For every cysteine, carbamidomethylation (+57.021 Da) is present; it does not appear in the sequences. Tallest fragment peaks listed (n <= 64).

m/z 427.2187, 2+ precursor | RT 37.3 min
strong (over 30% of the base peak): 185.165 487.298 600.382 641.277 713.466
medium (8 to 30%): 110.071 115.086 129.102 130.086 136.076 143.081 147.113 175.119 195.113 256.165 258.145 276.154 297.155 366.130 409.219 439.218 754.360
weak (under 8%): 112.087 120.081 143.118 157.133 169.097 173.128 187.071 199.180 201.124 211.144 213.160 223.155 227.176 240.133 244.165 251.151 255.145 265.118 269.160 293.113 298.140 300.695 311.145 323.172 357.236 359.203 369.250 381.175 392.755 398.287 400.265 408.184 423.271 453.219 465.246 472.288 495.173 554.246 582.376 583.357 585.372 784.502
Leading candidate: VISDYEK, probability 99%
Modifications: none
Chemical formula: C38H60N8O14
Precursor error: -0.1 ppm
Share of listed intensity explained: 41%
Cleavages seen: 6 of 6
Neutral mass: 852.423 Da
Matched peaks: 147.113 [y1 +K], 276.154 [y2 +E], 439.218 [y3 +Y], 554.246 [y4 +D], 641.277 [y5 +S], 754.360 [y6 +I], 213.160 [b2 +VI], 129.102 [y1-18], 130.086 [y1-17], 258.145 [y2-18], 185.165 [a2], 366.130 [internal SDY], 495.173 [internal SDYE], 136.076 [imm Y]

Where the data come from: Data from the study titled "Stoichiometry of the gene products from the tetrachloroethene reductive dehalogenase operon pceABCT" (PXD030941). The digestion used trypsin. Source instrument: Orbitrap Exploris 480.